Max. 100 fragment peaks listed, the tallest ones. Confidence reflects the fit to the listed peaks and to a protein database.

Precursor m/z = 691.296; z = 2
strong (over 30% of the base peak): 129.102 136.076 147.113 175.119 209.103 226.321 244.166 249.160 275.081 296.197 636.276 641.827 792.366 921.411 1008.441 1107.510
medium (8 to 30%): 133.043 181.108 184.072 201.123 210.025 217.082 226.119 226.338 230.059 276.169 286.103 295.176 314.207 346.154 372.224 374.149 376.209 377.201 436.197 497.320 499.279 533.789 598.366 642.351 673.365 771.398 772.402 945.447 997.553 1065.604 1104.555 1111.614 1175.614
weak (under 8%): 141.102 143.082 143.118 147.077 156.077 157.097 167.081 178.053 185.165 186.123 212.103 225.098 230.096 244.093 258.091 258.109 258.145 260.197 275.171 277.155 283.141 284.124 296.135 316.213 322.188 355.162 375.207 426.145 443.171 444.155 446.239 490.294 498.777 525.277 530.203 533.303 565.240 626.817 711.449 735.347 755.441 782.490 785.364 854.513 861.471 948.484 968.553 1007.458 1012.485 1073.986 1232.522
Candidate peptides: {"C[Carbamidomethyl]NVSEGVAQ[Deamidated]C[Carbamidomethyl]TR": "very strong"}
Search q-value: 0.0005
Stretches of unproven order: C1-N2
Fragment annotation: 133.04 a1, 175.12 y1, 275.08 b2, 276.17 y2, 346.15 a3, 374.15 b3, 436.20 y3, 443.17 b4-H2O, 444.16 b4-NH3, 565.24 y4, 636.28 y5, 735.35 y6, 792.37 y7, 921.41 y8, 1008.44 y9, 1107.51 y10

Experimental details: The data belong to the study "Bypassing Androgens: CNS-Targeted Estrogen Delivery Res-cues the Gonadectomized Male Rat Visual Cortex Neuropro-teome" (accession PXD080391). Organism(s): Rattus norvegicus. Conditions of this sample: strain: Brown Norway; material: visual cortex. The proteins underwent trypsin digestion. The instrument in this experiment was Orbitrap Exploris 480.